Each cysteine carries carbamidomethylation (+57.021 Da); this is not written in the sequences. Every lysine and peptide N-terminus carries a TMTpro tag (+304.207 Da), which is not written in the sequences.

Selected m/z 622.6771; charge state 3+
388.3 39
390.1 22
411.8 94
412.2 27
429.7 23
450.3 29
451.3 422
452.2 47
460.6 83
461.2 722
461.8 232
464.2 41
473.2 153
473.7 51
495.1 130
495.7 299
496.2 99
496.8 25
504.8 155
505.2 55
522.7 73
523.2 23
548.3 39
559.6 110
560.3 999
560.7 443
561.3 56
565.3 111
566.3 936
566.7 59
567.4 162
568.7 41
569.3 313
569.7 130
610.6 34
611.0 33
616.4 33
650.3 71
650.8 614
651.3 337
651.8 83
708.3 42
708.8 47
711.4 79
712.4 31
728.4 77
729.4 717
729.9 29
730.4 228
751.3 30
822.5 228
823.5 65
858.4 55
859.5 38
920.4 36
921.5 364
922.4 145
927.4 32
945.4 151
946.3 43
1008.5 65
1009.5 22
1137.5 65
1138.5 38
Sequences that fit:
1) ALDFAVSEYN[Deamidated]K (confidence 99%)
Mass error: +1.4 ppm | Bond coverage: 7 of 10 | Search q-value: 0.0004 | Order taken from the database: A1-F4
Annotation: {"b5++": 411.8, "y4++": 429.7, "y1": 451.3, "b6++": 461.8, "y5++": 473.2, "b7-H2O++": 495.7, "b7++": 504.8, "y6++": 522.7, "y2-H2O": 548.3, "b8-H2O++": 560.3, "y2": 566.3, "b8++": 569.3, "b9++": 650.8, "b10++": 708.3, "y3-H2O": 711.4, "y3": 729.4, "b4": 751.3, "b5": 822.5, "b5 isotope": 823.5, "y4": 858.4, "y4 isotope": 859.5, "b6": 921.5, "b6 isotope": 922.4, "y5-H2O": 927.4, "y5": 945.4, "y5 isotope": 946.3, "b7": 1008.5, "b7 isotope": 1009.5, "b8": 1137.5, "b8 isotope": 1138.5}

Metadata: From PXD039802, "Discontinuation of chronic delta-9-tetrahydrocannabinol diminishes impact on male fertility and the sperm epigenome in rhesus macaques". Material from Macaca mulatta was analysed. Conditions of this sample: run type: fraction series; material: seminal fluid; mixed conditions: pre-THC, moderate THC, heavy THC and post-discontinuation samples plus pooled reference. Proteins were cut into peptides with trypsin. The measurements were made on Orbitrap Fusion. Fragment m/z values are accurate only to about 0.5.